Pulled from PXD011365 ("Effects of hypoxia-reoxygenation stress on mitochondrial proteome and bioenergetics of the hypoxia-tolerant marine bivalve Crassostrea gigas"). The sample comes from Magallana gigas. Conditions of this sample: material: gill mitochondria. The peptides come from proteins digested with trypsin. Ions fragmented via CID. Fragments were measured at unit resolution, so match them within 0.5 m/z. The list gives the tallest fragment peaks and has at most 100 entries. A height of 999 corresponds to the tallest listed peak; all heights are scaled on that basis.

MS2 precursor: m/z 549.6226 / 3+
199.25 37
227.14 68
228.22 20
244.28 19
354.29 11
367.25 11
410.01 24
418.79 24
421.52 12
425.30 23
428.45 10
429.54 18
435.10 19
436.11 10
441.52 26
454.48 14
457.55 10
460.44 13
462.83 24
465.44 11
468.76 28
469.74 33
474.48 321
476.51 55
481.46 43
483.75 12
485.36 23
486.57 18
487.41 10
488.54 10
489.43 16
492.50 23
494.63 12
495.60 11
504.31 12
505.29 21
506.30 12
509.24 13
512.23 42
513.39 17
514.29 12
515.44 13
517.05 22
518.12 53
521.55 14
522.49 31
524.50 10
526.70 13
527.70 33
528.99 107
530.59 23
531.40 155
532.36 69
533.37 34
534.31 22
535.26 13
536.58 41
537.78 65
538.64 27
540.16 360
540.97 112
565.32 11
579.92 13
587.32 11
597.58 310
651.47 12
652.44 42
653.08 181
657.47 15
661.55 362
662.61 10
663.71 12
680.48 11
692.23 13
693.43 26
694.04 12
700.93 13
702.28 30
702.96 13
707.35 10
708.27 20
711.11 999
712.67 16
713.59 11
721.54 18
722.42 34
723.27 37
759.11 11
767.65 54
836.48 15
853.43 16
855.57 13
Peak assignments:
y7++	418.79
y8++ +D	476.51
y9++ +Q	540.16
y10++ +N	597.58
y11++ +Q	661.55
y12++ +V	711.11
y12+++	474.48
y13++ +L	767.65
b2+ +LL	227.14
y9-H2O++	531.40
a2+	199.25
Hits:
1. LLVQNQDEM[Dioxidation]LKAGR (85%)
Modifications: dioxidation on M9; Mass error: +0.1 ppm; Intensity explained: 58%; Bonds covered: 7 of 13; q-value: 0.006; Observed mass: 1645.846 Da; Order taken from the database: E8-R14